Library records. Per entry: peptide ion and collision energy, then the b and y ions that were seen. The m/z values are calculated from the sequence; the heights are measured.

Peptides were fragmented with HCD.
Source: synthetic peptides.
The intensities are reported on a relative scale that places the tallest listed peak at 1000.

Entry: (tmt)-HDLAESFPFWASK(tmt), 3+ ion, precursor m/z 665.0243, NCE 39
[241.632,60] b2^2+
[298.174,240] b3^2+
[333.692,210] b4^2+
[367.229,120] b1
[376.276,390] y1
[398.214,210] b5^2+
[441.730,210] b6^2+
[463.308,940] y2
[482.256,460] b2
[482.776,20] y6^2+
[534.345,1000] y3
[595.340,350] b3
[666.377,280] b4
[720.424,650] y4
[795.420,320] b5
[867.493,190] y5
[882.452,310] b6
[964.545,220] y6
[1029.520,210] b7
[1273.641,50] b9

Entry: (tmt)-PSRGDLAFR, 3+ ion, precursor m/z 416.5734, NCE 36
[175.119,630] y1
[285.682,110] b3^2+
[314.192,20] b4^2+
[322.187,190] y2
[371.706,1000] b5^2+
[393.224,420] y3
[414.255,180] b2
[417.733,20] y7^2+
[428.248,280] b6^2+
[461.249,50] y8^2+
[463.766,360] b7^2+
[506.309,610] y4
[621.336,90] y5
[678.357,280] y6
[742.405,50] b5
[855.489,40] b6
[926.526,50] b7

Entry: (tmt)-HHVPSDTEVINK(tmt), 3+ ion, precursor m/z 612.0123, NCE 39
[252.648,140] b2^2+
[302.182,130] b3^2+
[367.229,470] b1
[376.276,350] y1
[394.224,30] b5^2+
[451.738,140] b6^2+
[490.319,890] y2
[504.288,1000] b2
[566.783,250] b8^2+
[603.356,850] b3
[616.317,30] b9^2+
[702.471,260] y4
[831.514,110] y5
[932.561,30] y6
[1047.588,30] y7
[1132.558,40] b8
[1134.620,30] y8
[1231.673,50] y9

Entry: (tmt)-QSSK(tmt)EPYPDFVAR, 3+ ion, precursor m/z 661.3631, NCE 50
[120.081,580] Imm-F
[175.119,1000] y1
[246.156,130] y2
[345.224,70] y3
[358.229,380] b1
[445.261,270] b2
[492.293,880] y4
[509.800,310] b5^2+
[532.293,140] b3
[558.327,50] b6^2+
[607.320,50] y5
[639.858,60] b7^2+
[704.373,180] y6
[745.898,80] b9^2+
[867.436,30] y7
[964.489,230] y8
[1018.593,20] b5

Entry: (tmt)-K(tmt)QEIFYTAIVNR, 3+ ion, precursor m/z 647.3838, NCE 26
[175.119,400] y1
[289.162,40] y2
[294.218,170] b1^2+
[358.247,110] b2^2+
[388.230,90] y3
[422.768,970] b3^2+
[479.310,1000] b4^2+
[501.314,140] y4
[552.845,890] b5^2+
[572.352,210] y5
[587.428,40] b1
[634.376,720] b6^2+
[673.399,430] y6
[684.900,430] b7^2+
[720.419,810] b8^2+
[776.961,670] b9^2+
[826.495,330] b10^2+
[836.462,400] y7
[883.516,280] b11^2+
[957.613,40] b4
[983.531,470] y8
[1096.615,240] y9
[1225.658,70] y10
[1353.716,70] y11

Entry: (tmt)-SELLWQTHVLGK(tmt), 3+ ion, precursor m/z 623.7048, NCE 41
[317.202,40] b1
[376.276,200] y1
[391.758,30] y5^2+
[433.297,490] y2
[446.245,240] b2
[506.311,10] y7^2+
[546.381,890] y3
[559.329,560] b3
[612.832,20] b8^2+
[645.450,450] y4
[662.367,10] b9^2+
[672.413,1000] b4
[782.509,100] y5
[858.492,310] b5
[883.556,50] y6
[986.551,230] b6
[1011.615,20] y7
[1087.599,160] b7

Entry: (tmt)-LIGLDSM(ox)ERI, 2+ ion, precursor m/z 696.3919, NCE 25
[288.203,150] y2
[343.254,410] b1
[456.338,320] b2
[513.360,50] b3
[626.444,90] b4
[630.845,290] b9^2+
[651.313,920] y5
[741.471,1000] b5
[766.340,40] y6
[828.503,30] b6
[879.424,30] y7
[936.445,160] y8
[975.538,40] b7
[1049.530,150] y9
[1104.581,50] b8

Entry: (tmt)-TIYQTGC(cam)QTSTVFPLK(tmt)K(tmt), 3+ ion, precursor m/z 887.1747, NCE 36
[331.218,175] b1
[376.276,298] y1
[444.302,281] b2
[472.339,438] y4^2+
[545.873,298] y5^2+
[595.407,53] y6^2+
[607.365,263] b3
[645.931,53] y7^2+
[689.447,53] y8^2+
[733.534,123] y2
[735.424,438] b4
[836.472,386] b5
[846.618,70] y3
[884.016,35] y11^2+
[893.493,263] b6
[912.526,53] y12^2+
[943.670,1000] y4
[963.050,70] y13^2+
[1027.079,35] y14^2+
[1053.524,246] b7
[1090.739,526] y5
[1108.611,53] y15^2+
[1142.624,35] b16^2+
[1165.153,18] y16^2+
[1181.582,140] b8
[1189.807,123] y6
[1282.630,88] b9
[1290.855,88] y7
[1369.662,35] b10
[1377.887,88] y8
[1470.710,53] b11
[1478.935,70] y9
[1569.778,35] b12
[1716.846,35] b13

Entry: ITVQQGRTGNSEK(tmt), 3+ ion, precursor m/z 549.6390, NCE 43
[215.139,420] b2
[253.163,130] y2^2+
[376.276,670] y1
[505.318,220] y2
[539.296,720] y8^2+
[592.350,190] y3
[603.325,970] y9^2+
[667.355,1000] y10^2+
[706.393,110] y4
[716.889,990] y11^2+
[763.415,260] y5
[767.413,610] y12^2+
[864.462,210] y6

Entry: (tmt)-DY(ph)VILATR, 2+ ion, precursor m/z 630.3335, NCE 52
[175.119,900] y1
[276.167,200] y2
[345.197,940] b1
[347.204,210] y3
[460.288,140] y4
[573.372,70] y5
[588.227,1000] b2
[672.440,20] y6
[687.295,670] b3
[800.379,200] b4
[915.470,20] y7

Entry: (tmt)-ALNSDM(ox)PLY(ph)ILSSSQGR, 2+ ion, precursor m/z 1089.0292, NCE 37
[175.119,210] y1
[232.140,90] y2
[301.207,680] b1
[360.199,80] y3
[414.291,430] b2
[447.231,140] y4
[528.334,320] b3
[534.263,170] y5
[615.366,110] b4
[621.295,190] y6
[730.393,1000] b5
[734.379,140] y7
[847.463,130] y8
[877.429,100] b6
[1087.566,30] b8
[1090.493,50] y9
[1300.630,200] y11

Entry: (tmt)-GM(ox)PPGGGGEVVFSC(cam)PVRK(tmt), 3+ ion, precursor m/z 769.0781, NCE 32
[287.192,170] b1
[364.753,70] y4^2+
[376.276,150] y1
[434.227,680] b2
[444.768,40] y5^2+
[488.284,50] y6^2+
[531.280,50] b3
[561.818,70] y7^2+
[611.352,70] y8^2+
[660.887,180] y9^2+
[685.354,20] b5
[725.408,40] y10^2+
[728.498,70] y4
[753.919,30] y11^2+
[810.940,70] y13^2+
[839.451,110] y14^2+
[887.977,370] y15^2+
[936.504,1000] y16^2+
[975.561,80] y6
[985.461,120] b9
[1084.529,60] b10
[1122.629,90] y7
[1183.598,40] b11
[1221.698,40] y8